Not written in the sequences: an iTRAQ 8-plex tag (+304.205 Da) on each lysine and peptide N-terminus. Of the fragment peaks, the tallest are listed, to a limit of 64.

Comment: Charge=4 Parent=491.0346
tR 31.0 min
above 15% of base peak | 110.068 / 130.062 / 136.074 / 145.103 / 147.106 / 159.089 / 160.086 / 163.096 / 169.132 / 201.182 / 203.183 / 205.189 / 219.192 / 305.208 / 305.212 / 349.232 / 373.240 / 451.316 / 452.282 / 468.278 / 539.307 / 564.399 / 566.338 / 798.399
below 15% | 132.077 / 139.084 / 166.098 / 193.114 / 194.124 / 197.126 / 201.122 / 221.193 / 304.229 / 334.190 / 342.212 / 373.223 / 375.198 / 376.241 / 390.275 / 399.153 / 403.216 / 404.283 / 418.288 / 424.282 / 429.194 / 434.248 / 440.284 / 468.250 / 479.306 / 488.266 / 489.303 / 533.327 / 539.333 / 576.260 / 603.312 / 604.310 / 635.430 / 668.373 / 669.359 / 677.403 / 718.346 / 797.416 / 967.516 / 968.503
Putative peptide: YAEEIGYPVALK - 0.99
Monoisotopic mass: 1960.1131 Da
Backbone bonds with an ion: 6 of 11
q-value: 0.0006
From protein: acetate--CoA ligase (ADP-forming) (TEU_11165, A0A097QWM3)
Measured neutral mass: 1960.109 Da
Labelled peaks:
| m/z | ion |
|---|---|
| 136.074 | imm(Y) |
| 305.212 | whole tag |
| 429.194 | int. EEIG |
| 440.284 | a(1) |
| 451.316 | y(1) |
| 468.278 | b(1) |
| 489.303 | y(6)-NH3^2 |
| 539.307 | b(2) |
| 564.399 | y(2) |
| 635.430 | y(3) |
| 967.516 | b(6) |

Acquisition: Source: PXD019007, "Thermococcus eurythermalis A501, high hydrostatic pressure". The sample originates from Thermococcus eurythermalis. Peptides were generated by digestion with trypsin. Spectrometer: TripleTOF 5600.